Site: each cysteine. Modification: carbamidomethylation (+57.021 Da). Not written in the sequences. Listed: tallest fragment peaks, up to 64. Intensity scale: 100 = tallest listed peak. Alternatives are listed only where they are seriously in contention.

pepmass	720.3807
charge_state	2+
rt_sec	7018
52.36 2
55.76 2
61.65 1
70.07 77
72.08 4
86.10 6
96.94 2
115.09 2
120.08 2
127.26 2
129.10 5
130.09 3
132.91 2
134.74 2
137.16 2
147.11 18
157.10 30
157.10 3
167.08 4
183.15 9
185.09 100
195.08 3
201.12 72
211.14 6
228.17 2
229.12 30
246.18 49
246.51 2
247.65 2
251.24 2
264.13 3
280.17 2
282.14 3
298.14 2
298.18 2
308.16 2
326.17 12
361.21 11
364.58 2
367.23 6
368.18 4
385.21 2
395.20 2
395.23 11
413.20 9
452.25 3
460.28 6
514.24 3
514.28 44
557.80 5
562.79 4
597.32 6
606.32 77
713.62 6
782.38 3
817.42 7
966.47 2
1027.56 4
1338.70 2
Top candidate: DLPSPIGNWVDVK (0.99)
Elemental formula: C66H102N16O20 | Theoretical neutral mass: 1438.7456 Da | Precursor mass error: +0.8 ppm | Protein's organism: Cryptococcus neoformans
Peak identities: immonium P = 70.07; immonium V = 72.08; immonium L/I = 86.10; y1-H2O = 129.10; y1-NH3 = 130.09; y1 = 147.11; internal PS-CO = 157.10; internal PS-H2O = 167.08; internal LP-CO = 183.15; internal PS = 185.09; a2 = 201.12; internal LP = 211.14; y2-H2O = 228.17; b2 = 229.12; y2 = 246.18; internal PSP-H2O = 264.13; internal PSP = 282.14; a3 = 298.18; b3-H2O = 308.16; b3 = 326.17; y3 = 361.21; a4 = 385.21; b4-H2O = 395.20; internal LPSP = 395.23; b4 = 413.20; internal PSPIG = 452.25; y4 = 460.28; y9++ = 514.28; y10++ = 557.80; y11-H2O++ = 597.32; y11++ = 606.32; y7 = 817.42; y9 = 1027.56

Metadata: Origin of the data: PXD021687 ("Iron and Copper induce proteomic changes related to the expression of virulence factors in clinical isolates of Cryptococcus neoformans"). Source organism: Cryptococcus neoformans VNI. Protein cleavage by trypsin. Run on Q Exactive HF.